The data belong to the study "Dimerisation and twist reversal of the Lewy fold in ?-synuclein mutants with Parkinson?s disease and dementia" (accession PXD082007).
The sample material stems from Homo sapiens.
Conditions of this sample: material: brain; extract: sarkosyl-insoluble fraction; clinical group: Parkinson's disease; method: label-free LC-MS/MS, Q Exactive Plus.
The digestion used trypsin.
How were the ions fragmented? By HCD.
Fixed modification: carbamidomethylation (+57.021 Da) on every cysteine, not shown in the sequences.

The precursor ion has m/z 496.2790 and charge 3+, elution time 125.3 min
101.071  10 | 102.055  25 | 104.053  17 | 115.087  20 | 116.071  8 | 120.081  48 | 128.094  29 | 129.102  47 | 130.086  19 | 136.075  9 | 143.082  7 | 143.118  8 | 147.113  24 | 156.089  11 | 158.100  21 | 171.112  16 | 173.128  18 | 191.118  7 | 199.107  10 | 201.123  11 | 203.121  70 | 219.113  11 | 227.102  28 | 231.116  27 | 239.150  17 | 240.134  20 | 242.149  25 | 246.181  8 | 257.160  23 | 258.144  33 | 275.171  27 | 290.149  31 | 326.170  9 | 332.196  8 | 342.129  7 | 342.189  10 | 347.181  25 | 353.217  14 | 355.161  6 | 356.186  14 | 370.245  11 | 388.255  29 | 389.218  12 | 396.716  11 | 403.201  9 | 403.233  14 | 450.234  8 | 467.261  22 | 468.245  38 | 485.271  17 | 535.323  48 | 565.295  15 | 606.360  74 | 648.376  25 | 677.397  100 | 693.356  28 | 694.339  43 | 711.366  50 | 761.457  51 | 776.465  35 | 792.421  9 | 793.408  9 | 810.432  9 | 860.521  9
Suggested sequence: QKIDPEVAAFLQK [99%]
Modifications: none; Monoisotopic mass: 1485.8191 Da; Cleavages seen: 10 of 12; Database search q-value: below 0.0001; Source protein: Phosphomannomutase 1 (PMM1, Q92871); Organism: Homo sapiens; Precursor neutral mass: 1485.815 Da
Peak identities:
101.071	a1
102.055	immonium E
115.087	internal AA-CO
120.081	b2-H2O++
129.102	y1-H2O
130.086	y1-NH3
143.082	internal AA
143.118	internal VA-CO
147.113	y1
171.112	internal VA
191.118	internal AF-CO
199.107	internal PE-CO
219.113	internal AF
227.102	internal PE
239.150	b2-H2O
240.134	b2-NH3
242.149	internal LQ
257.160	b2
258.144	y2-NH3
275.171	y2
290.149	internal AAF
326.170	internal IDP
332.196	internal AFL
342.129	internal DPE
347.181	b6-H2O++
353.217	b3-NH3
356.186	b6++
370.245	b3
388.255	y3
389.218	internal FLQ
396.716	b7-H2O++
403.233	internal AAFL
467.261	b4-H2O
468.245	b4-NH3
485.271	b4
535.323	y4
565.295	b5-NH3
606.360	y5
677.397	y6
693.356	b6-H2O
694.339	b6-NH3
711.366	b6
776.465	y7
792.421	b7-H2O
793.408	b7-NH3
810.432	b7